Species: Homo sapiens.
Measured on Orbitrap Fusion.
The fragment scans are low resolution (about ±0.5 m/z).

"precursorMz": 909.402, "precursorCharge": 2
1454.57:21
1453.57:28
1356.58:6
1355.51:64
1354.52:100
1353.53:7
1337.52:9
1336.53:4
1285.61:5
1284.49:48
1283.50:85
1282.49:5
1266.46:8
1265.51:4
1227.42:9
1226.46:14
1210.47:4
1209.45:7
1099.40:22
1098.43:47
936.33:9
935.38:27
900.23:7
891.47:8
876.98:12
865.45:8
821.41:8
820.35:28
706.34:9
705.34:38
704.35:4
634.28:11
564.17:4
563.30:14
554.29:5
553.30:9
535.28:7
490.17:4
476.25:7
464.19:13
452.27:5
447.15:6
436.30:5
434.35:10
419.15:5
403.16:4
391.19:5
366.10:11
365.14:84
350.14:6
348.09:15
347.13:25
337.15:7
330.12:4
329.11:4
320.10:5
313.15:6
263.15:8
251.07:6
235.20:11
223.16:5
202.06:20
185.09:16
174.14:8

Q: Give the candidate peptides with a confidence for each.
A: NSYVAGQYDDAASYQR[Label:13C(6)15N(4)] (99%)

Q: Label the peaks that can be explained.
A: y1 at 185.09, y2 at 313.15, y3 at 476.25, y4 at 563.30, y5 at 634.28, y6 at 705.34, y7 at 820.35, y8 at 935.38, y9 at 1098.43, y10 at 1226.46, y11 at 1283.50, y12 at 1354.52, y13 at 1453.57, b2 at 202.06, b3 at 365.14, b4 at 464.19, b5 at 535.28, y10-17 at 1209.45, y11-18 at 1265.51, y11-17 at 1266.46, y12-18 at 1336.53, y12-17 at 1337.52, b3-18 at 347.13, b4-17 at 447.15, b8-18 at 865.45, a2 at 174.14, a3 at 337.15, a4 at 436.30, b3 iso1 at 366.10, y6 iso1 at 706.34, y7 iso1 at 821.41, y8 iso1 at 936.33, y9 iso1 at 1099.40, y10-17 iso1 at 1210.47, y10 iso1 at 1227.42, y11 iso1 at 1284.49, y12 iso1 at 1355.51, y13 iso1 at 1454.57

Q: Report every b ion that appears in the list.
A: b2, b3, b4 and b5.